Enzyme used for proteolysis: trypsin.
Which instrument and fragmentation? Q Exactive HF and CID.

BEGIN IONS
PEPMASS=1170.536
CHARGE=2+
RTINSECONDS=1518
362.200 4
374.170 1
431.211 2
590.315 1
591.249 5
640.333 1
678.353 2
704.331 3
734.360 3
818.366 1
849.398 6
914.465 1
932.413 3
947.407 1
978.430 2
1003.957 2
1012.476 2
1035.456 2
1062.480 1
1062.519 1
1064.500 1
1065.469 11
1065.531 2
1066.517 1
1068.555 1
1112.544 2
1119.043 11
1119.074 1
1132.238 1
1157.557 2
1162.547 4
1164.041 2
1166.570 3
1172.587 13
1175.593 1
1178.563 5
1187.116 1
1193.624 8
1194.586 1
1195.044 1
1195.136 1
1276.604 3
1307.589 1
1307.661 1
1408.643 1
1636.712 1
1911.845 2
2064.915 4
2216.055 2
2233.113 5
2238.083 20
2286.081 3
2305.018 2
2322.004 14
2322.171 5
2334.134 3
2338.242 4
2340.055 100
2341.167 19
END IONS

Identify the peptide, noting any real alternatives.
TDTLC(cam)LNNTEISEN(deam)GSDLSQK (prob. 0.98)

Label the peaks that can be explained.
y3: 362.200
y5: 590.315
y7: 734.360
y8: 849.398
y9: 978.430
y10: 1065.469
y11: 1178.563
y12: 1307.589
y13: 1408.643
y15: 1636.712
y19^2+: 1062.480
b4: 431.211
b5: 591.249
b6: 704.331
b7: 818.366
b8: 932.413
parent: 2340.055

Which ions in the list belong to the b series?
b4, b5, b6, b7 and b8.